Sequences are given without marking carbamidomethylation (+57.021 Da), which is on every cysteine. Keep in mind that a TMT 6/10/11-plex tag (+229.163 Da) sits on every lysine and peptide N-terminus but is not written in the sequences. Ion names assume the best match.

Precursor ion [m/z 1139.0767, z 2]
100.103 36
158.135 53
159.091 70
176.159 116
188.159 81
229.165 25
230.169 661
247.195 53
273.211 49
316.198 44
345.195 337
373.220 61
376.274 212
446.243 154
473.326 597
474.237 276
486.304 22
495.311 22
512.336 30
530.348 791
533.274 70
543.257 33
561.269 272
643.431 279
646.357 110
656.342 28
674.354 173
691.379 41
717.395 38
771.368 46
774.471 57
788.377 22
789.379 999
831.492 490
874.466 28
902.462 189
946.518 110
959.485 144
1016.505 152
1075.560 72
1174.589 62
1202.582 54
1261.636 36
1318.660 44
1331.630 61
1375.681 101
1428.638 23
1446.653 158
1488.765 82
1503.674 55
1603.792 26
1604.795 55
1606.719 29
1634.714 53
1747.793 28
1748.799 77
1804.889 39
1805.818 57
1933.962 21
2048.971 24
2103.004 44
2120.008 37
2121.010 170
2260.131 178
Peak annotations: 376.274 is y1 +K | 473.326 is y2 +P | 530.348 is y3 +G | 643.431 is y4 +L | 774.471 is y5 +M | 831.492 is y6 +G | 946.518 is y7 +D | 1075.560 is y8 +E | 1261.636 is y9 +W | 1318.660 is y10 +G | 1375.681 is y11 +G | 1488.765 is y12 +L | 1603.792 is y13 +D | 345.195 is b1 +D | 474.237 is b2 +E | 561.269 is b3 +S | 674.354 is b4 +L | 789.379 is b5 +D | 902.462 is b6 +L | 959.485 is b7 +G | 1016.505 is b8 +G | 1202.582 is b9 +W | 1331.630 is b10 +E | 1446.653 is b11 +D | 1503.674 is b12 +G | 1634.714 is b13 +M | 1747.793 is b14 +L | 512.336 is y3-H2O | 543.257 is b3-H2O | 656.342 is b4-H2O | 771.368 is b5-H2O | 1428.638 is b11-H2O | 446.243 is a2 | 533.274 is a3 | 646.357 is a4 | 874.466 is a6 | 1174.589 is a9 | 1606.719 is a13 | 159.091 is immonium W | 230.169 is intact tag
Shortlist:
1. DESLDLGGWEDGMLGPK	almost certain, 99%
Explained intensity: 84%
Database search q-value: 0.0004
Source protein: beta-N-acetylhexosaminidase (NEMVEDRAFT_v1g200451, A7RQ54)
Species: Nematostella vectensis
Order not shown by the fragments: none

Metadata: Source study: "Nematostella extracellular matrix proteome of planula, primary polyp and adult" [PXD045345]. The sample derives from Nematostella vectensis. Sample details: material: decellularized mesoglea (extracellular matrix). Protease for the digest: trypsin. Mass spectrometer used: Q Exactive.